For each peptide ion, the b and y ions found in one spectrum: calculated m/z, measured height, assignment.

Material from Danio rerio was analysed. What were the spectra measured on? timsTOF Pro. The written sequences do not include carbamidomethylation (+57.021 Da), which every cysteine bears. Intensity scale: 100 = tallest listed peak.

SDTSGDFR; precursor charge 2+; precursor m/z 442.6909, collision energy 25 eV
203.07   32 b2
304.11   9 b3
322.19   100 y2
437.21   18 y3
494.24   52 y4
581.27   52 y5
682.32   19 y6
797.34   20 y7

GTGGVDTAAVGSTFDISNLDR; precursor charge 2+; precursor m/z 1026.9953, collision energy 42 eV
216.10   84 b3
290.15   60 y2
372.19   71 b5
403.23   60 y3
487.21   78 b6
517.27   70 y4
588.26   37 b7
604.30   69 y5
659.30   84 b8
717.39   75 y6
730.34   85 b9
829.41   100 b10
832.42   41 y7
886.43   41 b11
973.46   32 b12
979.48   12 y8
1074.51   27 b13
1080.53   41 y9
1167.56   48 y10
1224.59   69 y11
1323.65   58 y12
1336.60   49 b15
1394.69   48 y13
1449.69   34 b16
1465.73   49 y14

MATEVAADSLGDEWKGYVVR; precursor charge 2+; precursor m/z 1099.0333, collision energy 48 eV
373.26   34 y3
433.18   100 b4
532.24   26 b5
593.34   30 y5
603.28   69 b6
674.32   64 b7
721.44   59 y6
789.34   46 b8
876.38   12 b9
989.46   14 b10
1151.58   14 y9
1161.51   12 b12
1208.61   62 y10
1321.69   35 y11
1523.75   12 y13

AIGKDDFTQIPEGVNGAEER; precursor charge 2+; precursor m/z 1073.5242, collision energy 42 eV
304.16   27 y2
370.24   66 b4
433.20   26 y3
485.27   53 b5
504.24   14 y4
561.26   100 y5
600.30   56 b6
675.31   12 y6
747.37   55 b7
774.37   49 y7
831.40   66 y8
848.41   26 b8
960.44   12 y9
976.47   12 b9
1057.49   45 y10
1089.56   35 b10
1170.57   25 y11
1298.63   26 y12

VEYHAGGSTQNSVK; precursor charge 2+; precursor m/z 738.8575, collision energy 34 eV
229.12   44 b2
246.18   43 y2
333.21   82 y3
392.18   10 b3
447.26   41 y4
529.24   79 b4
575.31   40 y5
600.28   48 b5
657.30   52 b6
676.36   38 y6
714.32   16 b7
763.39   85 y7
801.35   31 b8
820.42   18 y8
877.44   77 y9
948.47   100 y10
1030.46   9 b10
1085.53   38 y11
1231.53   34 b12
1330.60   38 b13

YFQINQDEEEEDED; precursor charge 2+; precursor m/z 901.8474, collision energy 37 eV
263.09   59 y2
311.14   77 b2
378.11   61 y3
439.20   100 b3
507.16   61 y4
552.28   91 b4
636.20   74 y5
666.32   26 b5
765.24   47 y6
794.38   31 b6
894.28   28 y7
1038.45   43 b8
1137.37   18 y9
1167.50   18 b9
1251.41   49 y10

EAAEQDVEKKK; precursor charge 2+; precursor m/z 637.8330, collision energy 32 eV
201.09   36 b2
272.12   81 b3
275.21   84 y2
401.17   45 b4
403.30   76 y3
529.23   17 b5
532.35   67 y4
631.41   64 y5
644.25   46 b6
743.32   33 b7
746.44   53 y6
872.36   11 b8
874.50   100 y7
1000.46   27 b9
1003.54   48 y8
1074.58   42 y9
1128.55   40 b10